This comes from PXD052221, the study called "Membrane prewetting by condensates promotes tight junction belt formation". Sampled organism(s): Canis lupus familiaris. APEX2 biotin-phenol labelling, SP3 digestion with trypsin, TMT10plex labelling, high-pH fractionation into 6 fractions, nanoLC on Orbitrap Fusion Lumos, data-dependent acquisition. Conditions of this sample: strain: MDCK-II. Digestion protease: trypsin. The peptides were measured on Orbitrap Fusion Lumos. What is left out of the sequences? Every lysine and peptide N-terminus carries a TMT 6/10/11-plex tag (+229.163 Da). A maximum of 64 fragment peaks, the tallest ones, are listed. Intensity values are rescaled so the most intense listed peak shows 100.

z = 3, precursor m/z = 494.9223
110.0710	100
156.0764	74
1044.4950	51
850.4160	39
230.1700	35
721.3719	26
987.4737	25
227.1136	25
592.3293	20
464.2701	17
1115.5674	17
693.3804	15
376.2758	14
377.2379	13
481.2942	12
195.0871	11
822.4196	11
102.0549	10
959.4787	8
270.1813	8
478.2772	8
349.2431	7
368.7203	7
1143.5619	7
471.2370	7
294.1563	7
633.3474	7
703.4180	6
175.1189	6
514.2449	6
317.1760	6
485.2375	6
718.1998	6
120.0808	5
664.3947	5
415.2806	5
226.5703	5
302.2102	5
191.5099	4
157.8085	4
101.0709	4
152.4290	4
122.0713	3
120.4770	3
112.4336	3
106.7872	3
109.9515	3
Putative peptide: FSQEEHGVLAH
Match probability: 99%
Formula: C63[13C]4H100N17[15N]O20
Share of listed intensity explained: 82%
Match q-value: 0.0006
Peptide ends: one end was not made by the enzyme
Residues the ladder does not order: none
Ion assignments: immonium Q 101.0709; immonium E 102.0549; immonium H 110.0710; immonium F 120.0808; y(1) 156.0764; int(HG) 195.0871; y(2) 227.1136; whole tag 230.1700; int(GVL) 270.1813; int(HGV) 294.1563; y(6)^2 317.1760; a(1) 349.2431; b(1) 377.2379; b(2) 464.2701; b(6)-18^2 485.2375; b(3) 592.3293; y(6) 633.3474; a(4) 693.3804; b(4) 721.3719; a(5) 822.4196; b(5) 850.4160; a(6) 959.4787; b(6) 987.4737; b(7) 1044.4950; a(8) 1115.5674; b(8) 1143.5619